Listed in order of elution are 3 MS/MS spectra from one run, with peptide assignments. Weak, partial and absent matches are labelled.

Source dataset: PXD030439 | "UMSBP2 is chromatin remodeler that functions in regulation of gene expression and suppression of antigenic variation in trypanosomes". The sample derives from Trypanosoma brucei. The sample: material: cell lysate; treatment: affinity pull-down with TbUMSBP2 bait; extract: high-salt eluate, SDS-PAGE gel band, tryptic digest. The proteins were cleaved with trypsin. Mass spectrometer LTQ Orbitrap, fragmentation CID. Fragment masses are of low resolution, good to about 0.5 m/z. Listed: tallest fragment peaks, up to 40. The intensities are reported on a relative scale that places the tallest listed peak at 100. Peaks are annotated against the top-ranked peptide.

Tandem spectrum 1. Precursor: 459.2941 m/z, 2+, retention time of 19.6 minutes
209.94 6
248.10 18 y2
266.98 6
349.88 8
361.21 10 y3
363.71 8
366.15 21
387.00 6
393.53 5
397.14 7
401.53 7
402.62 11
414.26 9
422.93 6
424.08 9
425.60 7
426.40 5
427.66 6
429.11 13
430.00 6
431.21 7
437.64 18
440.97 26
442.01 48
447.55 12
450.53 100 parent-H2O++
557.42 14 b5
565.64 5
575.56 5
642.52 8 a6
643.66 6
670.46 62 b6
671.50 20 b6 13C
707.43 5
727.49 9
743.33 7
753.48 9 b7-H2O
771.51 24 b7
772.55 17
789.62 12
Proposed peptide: RLSTVLTK (45%)
Precursor neutral mass: 916.574 Da

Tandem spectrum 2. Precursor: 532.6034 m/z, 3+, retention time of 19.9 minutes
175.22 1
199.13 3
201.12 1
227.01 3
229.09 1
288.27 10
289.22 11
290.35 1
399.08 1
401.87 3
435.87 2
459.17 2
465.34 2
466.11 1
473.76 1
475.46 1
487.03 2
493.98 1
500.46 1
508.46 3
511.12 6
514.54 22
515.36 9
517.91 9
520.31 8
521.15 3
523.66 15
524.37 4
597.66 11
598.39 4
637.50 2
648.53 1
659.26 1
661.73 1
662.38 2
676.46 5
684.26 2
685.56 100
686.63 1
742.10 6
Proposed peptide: not identified
Precursor neutral mass: 1594.788 Da

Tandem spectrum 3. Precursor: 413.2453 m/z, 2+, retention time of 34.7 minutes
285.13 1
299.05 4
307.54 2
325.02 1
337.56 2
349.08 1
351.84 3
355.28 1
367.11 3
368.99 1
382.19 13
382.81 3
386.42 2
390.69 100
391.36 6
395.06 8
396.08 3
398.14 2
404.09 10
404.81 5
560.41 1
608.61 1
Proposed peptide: unidentified
Precursor neutral mass: 824.476 Da